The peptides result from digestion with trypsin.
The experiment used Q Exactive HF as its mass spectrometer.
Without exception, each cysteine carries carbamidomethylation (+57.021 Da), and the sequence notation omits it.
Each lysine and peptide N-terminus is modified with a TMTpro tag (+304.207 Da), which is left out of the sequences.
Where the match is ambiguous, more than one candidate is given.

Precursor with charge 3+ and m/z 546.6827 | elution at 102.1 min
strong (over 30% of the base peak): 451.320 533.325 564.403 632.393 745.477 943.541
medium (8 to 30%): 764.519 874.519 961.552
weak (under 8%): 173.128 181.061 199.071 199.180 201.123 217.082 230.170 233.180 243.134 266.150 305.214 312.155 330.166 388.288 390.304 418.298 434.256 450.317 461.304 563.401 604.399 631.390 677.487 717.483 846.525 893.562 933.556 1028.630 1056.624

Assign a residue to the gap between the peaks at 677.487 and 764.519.
The gap amounts to 87.032; the matching residue is serine (S) at residue mass 87.032.

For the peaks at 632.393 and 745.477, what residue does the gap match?
Subtraction gives 113.084, which matches the residue mass of leucine or isoleucine (L/I) (113.084).

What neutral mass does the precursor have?
Subtract 1.00728 from the m/z and multiply the result by 3: 1637.026 Da.

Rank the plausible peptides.
- LDVLESLLK	0.99

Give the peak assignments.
{"b(3)": 632.393, "y(2)": 564.403, "y(1)": 451.320, "b(4)": 745.477, "b(2)": 533.325, "b(6)-18": 943.541, "b(5)": 874.519, "b(6)": 961.552, "y(4)": 764.519, "LES-18 internal": 312.155, "SL-28 internal": 173.128, "ES-18 internal": 199.071, "y(3)": 677.487, "a(3)": 604.399, "b(1)": 418.298, "cleaved tag": 305.214, "LE internal": 243.134, "a(4)": 717.483, "y(5)": 893.562, "b(7)-18": 1056.624, "SL internal": 201.123, "a(6)": 933.556, "a(5)": 846.525, "ES internal": 217.082, "a(1)": 390.304, "LES internal": 330.166}

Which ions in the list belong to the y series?
y1, y2, y3, y4 and y5.

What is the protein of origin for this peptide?
Dystonin (Dst, A0A8I5ZQD4), residues 4972 to 4980; the same sequence is also encoded elsewhere (other genes: 1).

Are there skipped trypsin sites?
None.

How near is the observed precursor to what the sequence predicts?
The deviation from the calculated m/z of 546.6826 is +0.1 ppm.